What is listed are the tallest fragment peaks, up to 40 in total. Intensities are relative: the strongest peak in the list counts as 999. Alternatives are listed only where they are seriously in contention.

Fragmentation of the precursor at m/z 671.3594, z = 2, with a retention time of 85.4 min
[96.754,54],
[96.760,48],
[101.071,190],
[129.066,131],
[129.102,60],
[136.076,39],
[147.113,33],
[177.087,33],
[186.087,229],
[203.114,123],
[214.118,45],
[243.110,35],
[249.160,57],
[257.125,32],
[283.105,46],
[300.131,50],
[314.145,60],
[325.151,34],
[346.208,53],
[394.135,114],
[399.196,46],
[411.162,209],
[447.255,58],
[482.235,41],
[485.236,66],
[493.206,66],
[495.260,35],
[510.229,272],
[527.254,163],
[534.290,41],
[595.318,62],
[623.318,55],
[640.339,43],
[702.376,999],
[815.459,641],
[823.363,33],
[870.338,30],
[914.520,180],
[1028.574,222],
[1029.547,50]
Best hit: GAGQNVIPASTGAAK
Probability correct: 99%
Theoretical neutral mass: 1340.7048 Da | Precursor mass error: -0.4 ppm | Cleavages seen: 10 of 14 | Source protein: Glyceraldehyde-3-phosphate dehydrogenase (TRIADDRAFT_64020, B3RZS0) | Order not shown by the fragments: G1-A2, P8-A9, G12-A14
Peak identities: y1 = 147.113, y4 = 346.208, y5 = 447.255, y6 = 534.290, y8 = 702.376, y9 = 815.459, y10 = 914.520, y11 = 1028.574, b2 = 129.066, b3 = 186.087, b4 = 314.145, b6 = 527.254, b7 = 640.339, y1-H2O = 129.102, b5-NH3 = 411.162, b6-NH3 = 510.229, b7-NH3 = 623.318, a2 = 101.071, NV internal = 214.118, QN internal = 243.110, AGQ internal = 257.125, GQN internal = 300.131, GQNV internal = 399.196, PASTGA internal = 485.236

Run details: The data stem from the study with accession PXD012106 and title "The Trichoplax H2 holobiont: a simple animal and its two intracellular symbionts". The sample originates from Trichoplax sp. H2. Proteolysis: trypsin. The instrument was Q Exactive, and the fragmentation method was HCD.